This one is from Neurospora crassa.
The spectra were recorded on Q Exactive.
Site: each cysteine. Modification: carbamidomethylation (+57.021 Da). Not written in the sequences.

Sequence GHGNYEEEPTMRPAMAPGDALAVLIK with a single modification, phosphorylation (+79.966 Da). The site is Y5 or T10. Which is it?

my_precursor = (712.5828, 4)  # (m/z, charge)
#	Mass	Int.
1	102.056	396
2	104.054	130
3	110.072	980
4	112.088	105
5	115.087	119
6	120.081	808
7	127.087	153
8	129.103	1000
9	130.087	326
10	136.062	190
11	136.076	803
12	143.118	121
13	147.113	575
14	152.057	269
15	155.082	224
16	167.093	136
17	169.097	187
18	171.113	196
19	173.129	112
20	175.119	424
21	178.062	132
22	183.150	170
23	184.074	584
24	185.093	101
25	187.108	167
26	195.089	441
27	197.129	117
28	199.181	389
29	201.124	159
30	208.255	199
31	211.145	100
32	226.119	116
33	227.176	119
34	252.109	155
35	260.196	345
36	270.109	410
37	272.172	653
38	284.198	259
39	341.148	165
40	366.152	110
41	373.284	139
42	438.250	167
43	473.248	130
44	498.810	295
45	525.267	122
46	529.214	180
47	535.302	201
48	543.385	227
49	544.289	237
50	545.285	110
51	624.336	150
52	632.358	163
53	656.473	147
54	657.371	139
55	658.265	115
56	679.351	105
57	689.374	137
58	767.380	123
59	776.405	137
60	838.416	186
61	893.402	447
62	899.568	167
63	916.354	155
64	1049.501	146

The site that agrees with b5+ at 529.214, b6+ at 658.265 and b8+ at 916.354 is T10 and not Y5. site: T10 | peptide: GHGNYEEEPT(ph)MRPAMAPGDALAVLIK.

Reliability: almost certain
Ions assigned:
  102.056 E immonium
  104.054 M immonium
  110.072 H immonium
  112.088 R-NH3 immonium
  129.103 y1-H2O+
  130.087 y1-NH3+
  136.076 Y immonium
  147.113 y1+
  167.093 a2+
  195.089 b2+
  226.119 APG internal
  252.109 b3+
  260.196 y2+
  270.109 PGD internal
  284.198 LAV internal
  341.148 APGD internal
  366.152 b4+
  373.284 y3+
  498.810 y10++
  525.267 PGDALA internal
  529.214 b5+
  543.385 y5+
  656.473 y6+
  658.265 b6+
  899.568 y9+
  916.354 b8+